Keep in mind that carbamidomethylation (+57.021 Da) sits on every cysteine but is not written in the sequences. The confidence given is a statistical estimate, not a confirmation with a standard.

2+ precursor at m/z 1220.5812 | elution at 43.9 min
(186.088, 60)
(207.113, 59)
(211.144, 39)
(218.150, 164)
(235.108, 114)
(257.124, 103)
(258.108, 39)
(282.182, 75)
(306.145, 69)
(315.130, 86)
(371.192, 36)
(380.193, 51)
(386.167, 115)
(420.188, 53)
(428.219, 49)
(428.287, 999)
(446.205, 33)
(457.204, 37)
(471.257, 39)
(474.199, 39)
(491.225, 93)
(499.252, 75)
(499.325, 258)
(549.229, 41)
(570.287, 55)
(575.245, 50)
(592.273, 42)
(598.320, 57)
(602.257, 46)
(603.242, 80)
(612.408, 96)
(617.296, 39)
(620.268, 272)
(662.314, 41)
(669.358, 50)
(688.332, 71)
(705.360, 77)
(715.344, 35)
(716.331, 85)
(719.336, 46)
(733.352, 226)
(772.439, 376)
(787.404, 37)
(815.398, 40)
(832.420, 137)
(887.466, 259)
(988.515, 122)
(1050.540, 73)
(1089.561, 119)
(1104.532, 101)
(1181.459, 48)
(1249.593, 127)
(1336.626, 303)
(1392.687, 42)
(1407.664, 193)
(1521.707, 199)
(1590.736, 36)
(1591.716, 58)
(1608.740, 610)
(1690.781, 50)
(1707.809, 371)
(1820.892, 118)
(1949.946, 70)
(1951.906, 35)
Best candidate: AYAGQEIVSNASCTTN[+0.9840]CLAPLAK (99%)
PTMs: deamidation on N16; Elemental formula: C102H166N28O37S2; Monoisotopic mass: 2439.1410 Da; Matched intensity: 88%; Bond coverage: 18 of 22; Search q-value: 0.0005; Taxon: Photorhabdus laumondii; Measured neutral mass: 2439.148 Da
Peak annotations: 186.088 int(GQ), 207.113 a2, 211.144 int(PL), 218.150 y2, 235.108 b2, 257.124 int(AGQ), 258.108 int(QE), 282.182 int(LAP), 306.145 b3, 315.130 int(GQE), 371.192 int(QEI), 386.167 int(AGQE), 420.188 int(YAGQ), 428.219 int(GQEI), 428.287 y4, 474.199 b5-NH3, 491.225 b5, 499.325 y5, 592.273 a6, 602.257 b6-H2O, 603.242 b6-NH3, 612.408 y6, 620.268 b6, 705.360 a7, 715.344 b7-H2O, 716.331 b7-NH3, 733.352 b7, 772.439 y7, 815.398 b8-NH3, 832.420 b8, 887.466 y8, 988.515 y9, 1089.561 y10, 1104.532 b11, 1249.593 y11, 1336.626 y12, 1407.664 y13, 1521.707 y14, 1590.736 y15-H2O, 1591.716 y15-NH3, 1608.740 y15, 1690.781 y16-NH3, 1707.809 y16, 1820.892 y17, 1949.946 y18

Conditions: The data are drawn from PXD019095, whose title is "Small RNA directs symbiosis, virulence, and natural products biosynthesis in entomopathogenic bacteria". Origin (species): Photorhabdus laumondii. For digestion, trypsin was used. The instrument was Q Exactive.